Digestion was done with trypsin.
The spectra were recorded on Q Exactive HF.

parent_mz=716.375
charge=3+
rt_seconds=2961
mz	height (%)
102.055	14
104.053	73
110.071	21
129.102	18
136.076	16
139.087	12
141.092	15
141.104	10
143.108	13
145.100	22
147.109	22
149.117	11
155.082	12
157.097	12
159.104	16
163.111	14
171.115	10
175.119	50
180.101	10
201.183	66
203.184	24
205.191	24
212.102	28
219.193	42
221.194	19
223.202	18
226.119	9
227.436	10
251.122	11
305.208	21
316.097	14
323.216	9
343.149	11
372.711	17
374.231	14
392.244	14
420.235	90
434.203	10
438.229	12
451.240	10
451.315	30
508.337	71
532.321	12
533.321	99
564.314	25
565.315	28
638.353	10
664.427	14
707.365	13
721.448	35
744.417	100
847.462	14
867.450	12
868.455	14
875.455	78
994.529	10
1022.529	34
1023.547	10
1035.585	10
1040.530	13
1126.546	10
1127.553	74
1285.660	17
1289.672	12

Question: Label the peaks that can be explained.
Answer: y1 +K[iTRAQ8plex] = 451.315; y2 +G = 508.337; y4 +GV = 664.427; y5 +G = 721.448; b1 +[iTRAQ8plex]-D = 420.235; b2 +I = 533.321; b4 +PN = 744.417; b5 +M = 875.455; b6 +F = 1022.529; a1 = 392.244; a5 = 847.462; a6 = 994.529; int GV-CO = 129.102; int GV = 157.097; int PN = 212.102; M immonium = 104.053; cleaved tag = 305.208

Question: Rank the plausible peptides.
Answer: [iTRAQ8plex]-DIPNMFMDSAGGVGK[iTRAQ8plex] - high

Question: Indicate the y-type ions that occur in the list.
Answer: y1, y2, y4 and y5.

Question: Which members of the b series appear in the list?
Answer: b1, b2, b4, b5 and b6.

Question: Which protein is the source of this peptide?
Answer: Erlin (ERLIN2, A0A452G6G9), residues 300 to 314; number of other genes with the same peptide: 2.

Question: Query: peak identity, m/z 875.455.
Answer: Ion: b5. m/z: 875.455. Corresponds to the first 5 residues (DIPNM), charge 1+.